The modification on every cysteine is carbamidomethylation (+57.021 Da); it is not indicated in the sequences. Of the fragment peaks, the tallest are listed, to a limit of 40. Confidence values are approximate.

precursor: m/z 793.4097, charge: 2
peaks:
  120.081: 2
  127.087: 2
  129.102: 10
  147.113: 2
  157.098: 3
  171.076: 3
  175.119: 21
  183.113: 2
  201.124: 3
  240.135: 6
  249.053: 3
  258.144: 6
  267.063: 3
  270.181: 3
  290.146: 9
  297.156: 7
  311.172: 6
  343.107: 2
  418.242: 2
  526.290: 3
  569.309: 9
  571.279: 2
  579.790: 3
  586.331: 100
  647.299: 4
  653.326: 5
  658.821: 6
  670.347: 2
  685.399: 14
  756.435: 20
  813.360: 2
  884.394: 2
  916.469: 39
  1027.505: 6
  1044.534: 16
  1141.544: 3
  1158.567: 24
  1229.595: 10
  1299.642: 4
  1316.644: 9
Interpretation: VGLSANQCAVPAKDR
Conf.: very strong
PTMs: only the fixed ones | Elemental formula: C65H112N22O22S | Error: +0.4 ppm | Explained intensity: 89% | Backbone bonds with an ion: 12 of 14 | Protein's organism: Homo sapiens
Identified fragments:
* 175.119 = y1 +R
* 290.146 = y2 +D
* 418.242 = y3 +K
* 586.331 = y5 +PA
* 685.399 = y6 +V
* 756.435 = y7 +A
* 916.469 = y8 +C
* 1044.534 = y9 +Q
* 1158.567 = y10 +N
* 579.790 = y10(2+)
* 1229.595 = y11 +A
* 1316.644 = y12 +S
* 658.821 = y12(2+)
* 157.098 = b2 +VG
* 270.181 = b3 +L
* 670.347 = b7
* 569.309 = y5-NH3
* 1027.505 = y9-NH3
* 1141.544 = y10-NH3
* 571.279 = y10-NH3(2+)
* 653.326 = b7-NH3
* 813.360 = b8-NH3
* 884.394 = b9-NH3
* 129.102 = a2
* 183.113 = LS-H2O internal
* 201.124 = LS internal
* 240.135 = GLS-H2O internal
* 258.144 = GLS internal

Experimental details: This one is from Homo sapiens. The sample: material: colon mucosa biopsy (sigmoid); clinical group: ulcerative colitis (non-inflamed tissue); method: nanoLC C18, Q Exactive Plus, positive DDA, label-free. The experiment used HCD for fragmentation.